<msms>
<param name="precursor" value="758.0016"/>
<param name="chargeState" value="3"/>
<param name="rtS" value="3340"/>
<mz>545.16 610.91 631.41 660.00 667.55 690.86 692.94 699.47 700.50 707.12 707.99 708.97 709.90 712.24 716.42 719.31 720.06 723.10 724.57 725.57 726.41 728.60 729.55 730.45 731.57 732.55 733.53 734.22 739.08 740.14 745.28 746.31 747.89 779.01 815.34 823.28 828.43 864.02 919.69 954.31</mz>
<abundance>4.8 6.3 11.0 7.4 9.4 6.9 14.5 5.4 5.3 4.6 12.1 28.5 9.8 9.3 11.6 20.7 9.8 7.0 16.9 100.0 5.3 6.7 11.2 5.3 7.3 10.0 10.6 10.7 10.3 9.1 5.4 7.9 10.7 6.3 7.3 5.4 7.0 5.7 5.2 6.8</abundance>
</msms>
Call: SDSQQAVKS(ph)PPLLES(ph)PDASR (0.70); or S(ph)DSQQAVKSPPLLES(ph)PDASR (0.05); or SDSQQAVKS(ph)PPLLESPDAS(ph)R (0.05)
Observed mass: 2270.983 Da
What each peak is (first sequence): 725.57 parent-H3PO4+++ | 716.42 b7+ or b13++ | 631.41 y11++ | 667.55 b13-H3PO4++ | 712.24 y6+ | 660.00 b12++ | 828.43 y14++ | 954.31 y8+ | 779.01 y13++ | 610.91 b12-H3PO4++ | 823.28 y7-H2O+ | 545.16 y5+

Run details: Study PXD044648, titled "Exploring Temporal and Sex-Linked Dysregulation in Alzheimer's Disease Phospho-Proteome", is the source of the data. Species sampled: Mus musculus. Hippocampus lysed in 2% SDS with protease/phosphatase inhibitors, FASP digestion with LysC/trypsin, C18 desalting, TiO2 phosphopeptide enrichment; 300 ng injected, randomized; NanoAcquity UPLC with Orbitrap Elite LC-MS/MS. The sample: material: hippocampus; time: 9 months of age; extract: TiO2-enriched phosphopeptides. The sample was digested using trypsin. Acquisition: CID on LTQ Orbitrap Elite. Low-resolution MS/MS; allow 0.5 m/z on fragment masses.